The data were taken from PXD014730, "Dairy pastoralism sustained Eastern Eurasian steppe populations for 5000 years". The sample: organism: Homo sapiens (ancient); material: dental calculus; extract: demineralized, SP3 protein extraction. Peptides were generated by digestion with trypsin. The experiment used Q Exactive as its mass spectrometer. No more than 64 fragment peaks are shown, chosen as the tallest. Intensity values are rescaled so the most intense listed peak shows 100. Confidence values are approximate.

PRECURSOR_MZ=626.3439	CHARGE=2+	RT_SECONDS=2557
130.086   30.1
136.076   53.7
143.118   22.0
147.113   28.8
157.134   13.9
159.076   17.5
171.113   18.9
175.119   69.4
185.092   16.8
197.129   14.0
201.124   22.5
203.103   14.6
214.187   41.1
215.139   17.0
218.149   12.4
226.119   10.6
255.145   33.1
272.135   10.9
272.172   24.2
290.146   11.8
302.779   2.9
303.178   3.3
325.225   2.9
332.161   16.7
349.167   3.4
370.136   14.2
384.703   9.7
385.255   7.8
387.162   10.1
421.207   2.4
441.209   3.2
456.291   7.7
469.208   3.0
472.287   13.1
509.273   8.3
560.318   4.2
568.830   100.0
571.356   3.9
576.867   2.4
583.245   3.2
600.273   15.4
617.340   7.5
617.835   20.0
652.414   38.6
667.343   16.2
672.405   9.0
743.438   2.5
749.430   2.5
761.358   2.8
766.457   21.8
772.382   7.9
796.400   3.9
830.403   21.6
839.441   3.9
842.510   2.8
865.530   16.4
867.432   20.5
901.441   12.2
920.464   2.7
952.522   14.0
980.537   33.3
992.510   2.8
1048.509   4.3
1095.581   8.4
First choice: N(+0.98)RN(+0.98)VNPVALPR
ID confidence: 99%
Modifications: deamidation on N1 and deamidation on N3
Calculated monoisotopic mass: 1250.6731 Da
Precursor error: +0.1 ppm
Cleavages seen: 10 of 10
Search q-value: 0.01
Order not shown by the fragments: none
Labelled peaks: 568.83 y_10^2+, 175.12 y_1, 652.41 y_6, 255.15 y_2-NH3, 272.17 y_2, 143.12 int. VA-CO, 766.46 y_7, 867.43 b_8, 617.84 precursor-NH3^2+, 171.11 int. VA, 865.53 y_8, 600.27 b_5, 370.14 b_3-NH3, 197.13 int. PV, 272.14 b_2, 387.16 b_3, 385.26 y_3, 456.29 y_4, 617.34 precursor-H2O^2+, 560.32 y_10-NH3^2+, 796.40 b_7, 839.44 a_8, 349.17 b_6^2+, 583.25 b_5-NH3, 469.21 b_4-NH3, 749.43 y_7-NH3